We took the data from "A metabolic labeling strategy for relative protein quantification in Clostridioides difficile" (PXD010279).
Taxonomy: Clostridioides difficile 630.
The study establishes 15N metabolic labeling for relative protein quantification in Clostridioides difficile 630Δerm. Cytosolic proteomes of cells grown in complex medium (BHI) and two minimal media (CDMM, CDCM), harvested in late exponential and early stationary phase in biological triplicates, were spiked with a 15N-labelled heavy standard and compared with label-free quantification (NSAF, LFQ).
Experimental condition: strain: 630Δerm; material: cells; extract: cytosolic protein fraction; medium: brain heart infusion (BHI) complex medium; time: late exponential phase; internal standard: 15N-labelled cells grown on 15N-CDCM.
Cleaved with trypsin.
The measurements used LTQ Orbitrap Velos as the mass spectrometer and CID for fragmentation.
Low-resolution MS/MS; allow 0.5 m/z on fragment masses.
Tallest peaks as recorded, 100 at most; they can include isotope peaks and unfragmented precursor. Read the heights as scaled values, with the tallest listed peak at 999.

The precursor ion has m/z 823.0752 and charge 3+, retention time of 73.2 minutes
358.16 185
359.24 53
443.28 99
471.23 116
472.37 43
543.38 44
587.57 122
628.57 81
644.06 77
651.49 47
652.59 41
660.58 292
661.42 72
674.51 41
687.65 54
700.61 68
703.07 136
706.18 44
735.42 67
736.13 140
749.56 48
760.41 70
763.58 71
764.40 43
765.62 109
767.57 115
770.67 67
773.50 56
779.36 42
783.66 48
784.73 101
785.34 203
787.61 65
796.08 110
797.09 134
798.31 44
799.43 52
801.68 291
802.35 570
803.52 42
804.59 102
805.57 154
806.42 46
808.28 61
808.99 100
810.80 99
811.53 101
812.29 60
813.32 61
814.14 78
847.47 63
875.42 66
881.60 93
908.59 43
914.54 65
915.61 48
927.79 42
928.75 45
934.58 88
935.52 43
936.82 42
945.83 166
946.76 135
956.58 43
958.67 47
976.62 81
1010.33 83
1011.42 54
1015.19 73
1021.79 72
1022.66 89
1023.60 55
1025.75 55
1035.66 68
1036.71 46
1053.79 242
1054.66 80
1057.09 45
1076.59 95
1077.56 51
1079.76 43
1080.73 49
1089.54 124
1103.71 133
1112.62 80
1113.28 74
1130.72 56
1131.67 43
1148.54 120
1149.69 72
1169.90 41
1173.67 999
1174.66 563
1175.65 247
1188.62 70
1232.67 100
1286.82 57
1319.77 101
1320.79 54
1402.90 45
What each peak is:
ion	m/z
y3-NH3	358.16
y3-NH3 isotope	359.24
y12^2	660.58
y19^3	703.07
y7	760.41
y14^2	767.57
b14^2	797.09
b7-NH3	802.35
b7-NH3 isotope	803.52
y8	875.42
y16^2	881.60
b8	934.58
b8 isotope	935.52
y17^2	945.83
y18^2	1010.33
y9	1022.66
y9 isotope	1023.60
y19^2	1053.79
b20^2	1112.62
b10	1148.54
b10 isotope	1149.69
y12	1319.77
y12 isotope	1320.79
Proposed sequence: DFVSKELDTLPAEM[+15.9949]DKTGVMPK
Chance of being right: 98%
Theoretical neutral mass: 2466.2022 Da
Mass error: +0.6 ppm
Matched intensity: 29%
Backbone bonds with an ion: 10 of 21
From protein: Acyl-CoA dehydrogenase, short-chain specific (acdB, Q188I5)
Precursor neutral mass: 2466.204 Da